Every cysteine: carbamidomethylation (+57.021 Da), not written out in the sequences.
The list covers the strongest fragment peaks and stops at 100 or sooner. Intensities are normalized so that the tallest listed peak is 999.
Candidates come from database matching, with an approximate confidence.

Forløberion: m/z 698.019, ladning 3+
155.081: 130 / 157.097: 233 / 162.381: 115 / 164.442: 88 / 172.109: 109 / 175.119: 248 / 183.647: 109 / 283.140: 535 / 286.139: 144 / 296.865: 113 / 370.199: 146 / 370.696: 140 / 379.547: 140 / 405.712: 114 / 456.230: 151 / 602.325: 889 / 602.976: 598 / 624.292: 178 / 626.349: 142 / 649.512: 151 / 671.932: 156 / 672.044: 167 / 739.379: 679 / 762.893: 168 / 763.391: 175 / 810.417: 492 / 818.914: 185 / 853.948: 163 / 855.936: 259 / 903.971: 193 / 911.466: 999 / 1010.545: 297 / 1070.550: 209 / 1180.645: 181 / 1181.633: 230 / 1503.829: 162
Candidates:
* VGEPGQSADAGLVTAHGAGLER [99%]
PTMs: none | Elemental formula: C87H142N28O32 | Calculated monoisotopic mass: 2091.0345 Da | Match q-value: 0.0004 | Protein match: Filamin-B isoform X1 (flnba, A0ABM3DS75) | Protein positions: 2377-2398 | Stretches of unproven order: V1-G2, P4-Q6, S7-D9, G11-L12, G17-E21
Matched peaks:
155.081: internal-PG
157.097: b_2
175.119: y_1
283.140: internal-PGQ
286.139: b_3
370.199: y_7²⁺
405.712: y_8²⁺
456.230: y_9²⁺
602.325: y_6
602.976: y_19³⁺
626.349: y_13²⁺
739.379: y_7
762.893: y_16²⁺
763.391: y_16²⁺ 13C
810.417: y_8
903.971: y_19²⁺
911.466: y_9
1010.545: y_10
1180.645: y_12

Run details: In terms of species, the sample is from Salmo salar. Recorded for this sample: material: skin mucus; time: 7 weeks of feeding. Digestion: trypsin. Setup: Q Exactive, HCD.